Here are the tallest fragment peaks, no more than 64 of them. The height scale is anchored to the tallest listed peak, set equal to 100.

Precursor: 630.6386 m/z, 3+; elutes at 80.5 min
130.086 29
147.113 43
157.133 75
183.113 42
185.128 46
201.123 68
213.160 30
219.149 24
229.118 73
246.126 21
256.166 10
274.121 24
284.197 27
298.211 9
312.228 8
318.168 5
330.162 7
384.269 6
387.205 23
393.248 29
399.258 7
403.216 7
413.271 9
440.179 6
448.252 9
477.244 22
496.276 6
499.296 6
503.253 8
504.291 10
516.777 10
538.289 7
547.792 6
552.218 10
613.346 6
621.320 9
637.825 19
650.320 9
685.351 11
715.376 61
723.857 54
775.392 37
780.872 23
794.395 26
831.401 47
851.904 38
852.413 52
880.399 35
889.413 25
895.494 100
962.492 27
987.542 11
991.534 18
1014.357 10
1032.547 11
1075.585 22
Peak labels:
130.086 y1-17
147.113 y1
201.123 a2
229.118 b2
330.162 b3
393.248 y3
440.179 internal YEF
448.252 y7(2+)
504.291 y4-18
516.777 y8(2+)
637.825 y10(2+)
650.320 internal PIYEF
685.351 y5
723.857 y12(2+)
780.872 y13(2+)
831.401 y14(2+)
880.399 y15-17(2+)
895.494 y7
1032.547 y8
Peptide candidates:
#1 LDTNGDNQHPIYEFVK, 0.99
PTMs: none
Chemical formula: C84H124N22O28
Calculated monoisotopic mass: 1888.8955 Da
Backbone bonds with an ion: 9 of 15
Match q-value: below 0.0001
Protein's organism: Caenorhabditis elegans
Order not shown by the fragments: L1-D2, G5-D6, N7-Q8, P10-I11, Y12-E13, F14-V15

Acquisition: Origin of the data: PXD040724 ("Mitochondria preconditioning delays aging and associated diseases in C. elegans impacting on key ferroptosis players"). The sample derives from Caenorhabditis elegans. Sample conditions: material: whole worms; extract: tryptic digest of worm lysate. Digestion was done with trypsin. Measurements were performed with Q Exactive as the instrument.